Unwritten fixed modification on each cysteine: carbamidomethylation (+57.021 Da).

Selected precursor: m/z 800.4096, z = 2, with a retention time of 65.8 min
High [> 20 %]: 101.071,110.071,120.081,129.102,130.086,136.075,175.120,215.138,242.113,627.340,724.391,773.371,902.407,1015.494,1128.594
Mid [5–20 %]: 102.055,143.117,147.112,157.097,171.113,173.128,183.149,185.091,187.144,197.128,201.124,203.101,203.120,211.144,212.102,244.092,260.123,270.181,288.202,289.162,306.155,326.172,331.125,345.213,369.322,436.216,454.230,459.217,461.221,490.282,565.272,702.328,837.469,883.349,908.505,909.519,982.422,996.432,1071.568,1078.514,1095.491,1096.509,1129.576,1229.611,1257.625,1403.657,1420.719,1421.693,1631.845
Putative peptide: ELQTLIEAHFENR (0.99)
Modified residues: none; Chemical formula: C70H110N20O23; Monoisotopic mass: 1598.8053 Da; Mass error: -0.4 ppm; Matched intensity: 33%; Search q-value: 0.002; Organism: Mus musculus; Specificity: one end was not made by the enzyme; Order not shown by the fragments: E1-Q3, F10-E11
What each peak is:
1015.49 → y8
902.41 → y7
1128.59 → y9
120.08 → immonium F
101.07 → immonium Q
215.14 → a2
110.07 → immonium H
175.12 → y1
773.37 → y6
702.33 → y5
1229.61 → y10
565.27 → y4
102.06 → a1
454.23 → b4-H2O
289.16 → y2

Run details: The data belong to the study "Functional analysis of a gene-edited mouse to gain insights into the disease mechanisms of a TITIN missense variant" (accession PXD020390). Derived from Mus musculus. Heart proteins fractionated into myofilament and cytoplasmic fractions; digestion on S-Trap 96-well plates following the manufacturer's protocol; LC-MS/MS on a Q Exactive. Sample conditions: material: heart. The protease here was trypsin. Data were collected on Q Exactive.